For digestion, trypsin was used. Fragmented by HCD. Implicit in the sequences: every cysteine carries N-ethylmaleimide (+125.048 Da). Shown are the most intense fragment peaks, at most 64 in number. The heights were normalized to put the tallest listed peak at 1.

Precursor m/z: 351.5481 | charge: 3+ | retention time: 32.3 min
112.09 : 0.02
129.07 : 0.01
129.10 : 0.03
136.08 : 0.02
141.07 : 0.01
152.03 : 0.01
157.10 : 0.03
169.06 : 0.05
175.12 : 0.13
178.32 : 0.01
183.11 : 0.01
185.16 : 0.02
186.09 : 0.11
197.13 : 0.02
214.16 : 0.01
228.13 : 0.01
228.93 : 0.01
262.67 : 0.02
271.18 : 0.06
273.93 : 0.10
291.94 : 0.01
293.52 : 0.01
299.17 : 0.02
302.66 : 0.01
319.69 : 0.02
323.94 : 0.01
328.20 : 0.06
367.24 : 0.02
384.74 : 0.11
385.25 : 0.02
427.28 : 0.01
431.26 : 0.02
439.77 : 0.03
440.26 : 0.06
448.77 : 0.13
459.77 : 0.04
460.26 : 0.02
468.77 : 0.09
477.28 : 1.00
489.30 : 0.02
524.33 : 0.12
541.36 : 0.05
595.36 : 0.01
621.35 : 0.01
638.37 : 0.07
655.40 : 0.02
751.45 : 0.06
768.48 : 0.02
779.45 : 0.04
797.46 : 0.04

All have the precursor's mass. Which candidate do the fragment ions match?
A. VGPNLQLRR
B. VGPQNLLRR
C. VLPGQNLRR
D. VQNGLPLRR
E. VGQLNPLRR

E: VGQLNPLRR.

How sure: high, 99%
Fragment annotation: immonium R-NH3 = 112.09; a2 = 129.10; b2 = 157.10; y1 = 175.12; int(GQ) = 186.09; int(LN) = 228.13; y4-NH3++ = 262.67; y4++ = 271.18; int(GQL) = 299.17; y5-NH3++ = 319.69; y5++ = 328.20; int(PLR) = 367.24; y6++ = 384.74; y3-NH3 = 427.28; y7-NH3++ = 440.26; y7++ = 448.77; y8-NH3++ = 468.77; y8++ = 477.28; y4-NH3 = 524.33; y4 = 541.36; y5-NH3 = 638.37; y5 = 655.40; y6-NH3 = 751.45; y6 = 768.48